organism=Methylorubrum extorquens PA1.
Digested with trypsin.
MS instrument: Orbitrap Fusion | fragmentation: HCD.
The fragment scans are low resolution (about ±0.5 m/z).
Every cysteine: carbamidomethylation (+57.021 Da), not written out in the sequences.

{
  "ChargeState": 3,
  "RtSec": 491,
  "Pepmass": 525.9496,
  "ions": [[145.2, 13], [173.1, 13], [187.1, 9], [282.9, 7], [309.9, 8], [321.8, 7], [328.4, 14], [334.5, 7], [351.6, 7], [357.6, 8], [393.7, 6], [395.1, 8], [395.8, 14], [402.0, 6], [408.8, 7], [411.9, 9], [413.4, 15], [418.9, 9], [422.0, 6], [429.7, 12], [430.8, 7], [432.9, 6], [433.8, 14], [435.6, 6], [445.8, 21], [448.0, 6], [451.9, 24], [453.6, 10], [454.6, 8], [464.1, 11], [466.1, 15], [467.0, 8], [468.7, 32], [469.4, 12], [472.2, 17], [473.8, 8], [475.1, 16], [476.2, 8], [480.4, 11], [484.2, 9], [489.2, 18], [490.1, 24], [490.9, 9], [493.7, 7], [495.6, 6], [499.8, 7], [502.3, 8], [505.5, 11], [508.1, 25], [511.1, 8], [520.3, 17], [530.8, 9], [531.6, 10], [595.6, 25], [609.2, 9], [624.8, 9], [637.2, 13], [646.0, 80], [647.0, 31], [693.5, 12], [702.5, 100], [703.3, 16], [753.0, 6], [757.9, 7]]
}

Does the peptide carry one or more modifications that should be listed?
Modifications to report: none.

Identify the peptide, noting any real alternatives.
1. ATLTETGHRHPVTR - 0.99

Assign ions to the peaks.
{"145.2": "a2", "173.1": "b2", "451.9": "y7^2", "468.7": "y12^3", "472.2": "y4", "480.4": "y8^2", "484.2": "b9^2", "520.3": "p-18^3", "530.8": "y9^2", "595.6": "y10^2", "609.2": "y5", "646.0": "y11^2", "702.5": "y12^2", "753.0": "y13^2"}